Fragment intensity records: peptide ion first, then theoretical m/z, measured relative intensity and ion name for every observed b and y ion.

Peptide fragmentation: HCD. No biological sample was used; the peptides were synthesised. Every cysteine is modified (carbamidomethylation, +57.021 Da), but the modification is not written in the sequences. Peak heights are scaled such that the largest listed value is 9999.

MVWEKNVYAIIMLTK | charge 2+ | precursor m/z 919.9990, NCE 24
147.113 : 492 (y1)
231.116 : 492 (b2)
248.160 : 1968 (y2)
361.245 : 984 (y3)
417.195 : 984 (b3)
492.285 : 1147 (y4)
546.238 : 2622 (b4)
605.369 : 820 (y5)
617.818 : 984 (b10(2+))
674.360 : 2951 (b11(2+))
796.422 : 655 (b13(2+))
804.945 : 9999 (y13(2+))
846.946 : 820 (b14(2+))
854.479 : 984 (y14(2+))
887.444 : 2622 (b7)
952.554 : 4426 (y8)
1165.665 : 5244 (y10)
1234.629 : 1147 (b10)
1293.760 : 1639 (y11)

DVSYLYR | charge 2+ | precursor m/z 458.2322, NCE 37
175.119 : 5200 (y1)
215.103 : 1700 (b2)
302.135 : 200 (b3)
338.182 : 1400 (y2)
451.266 : 2700 (y3)
614.330 : 2099 (y4)
701.362 : 9999 (y5)

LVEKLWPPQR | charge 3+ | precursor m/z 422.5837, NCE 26
175.119 : 700 (y1)
213.160 : 1400 (b2)
249.145 : 2300 (y4(2+))
303.178 : 200 (y2)
385.234 : 100 (b6(2+))
400.230 : 5297 (y3)
462.774 : 1000 (y7(2+))
470.297 : 1000 (b4)
497.283 : 9999 (y4)
527.296 : 1800 (y8(2+))
576.830 : 1999 (y9(2+))
583.381 : 700 (b5)
683.362 : 3200 (y5)
769.461 : 700 (b6)
796.446 : 2400 (y6)
924.541 : 300 (y7)

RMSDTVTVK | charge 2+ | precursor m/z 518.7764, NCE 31
147.113 : 8300 (y1)
246.181 : 4599 (y2)
296.131 : 200 (b5(2+))
345.666 : 300 (b6(2+))
347.229 : 2400 (y3)
396.189 : 2300 (b7(2+))
490.208 : 3200 (b4)
591.255 : 4199 (b5)
690.324 : 5800 (b6)
791.372 : 9999 (b7)
880.444 : 200 (y8)
890.440 : 3999 (b8)

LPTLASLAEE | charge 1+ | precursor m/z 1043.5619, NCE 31
211.144 : 2754 (b2)
277.103 : 580 (y2)
312.192 : 9999 (b3)
348.140 : 870 (y3)
425.276 : 3913 (b4)
461.224 : 580 (y4)
496.313 : 7099 (b5)
583.345 : 7826 (b6)
619.293 : 580 (y6)
696.429 : 2463 (b7)
767.466 : 2754 (b8)
896.509 : 1883 (b9)
930.478 : 1014 (y9)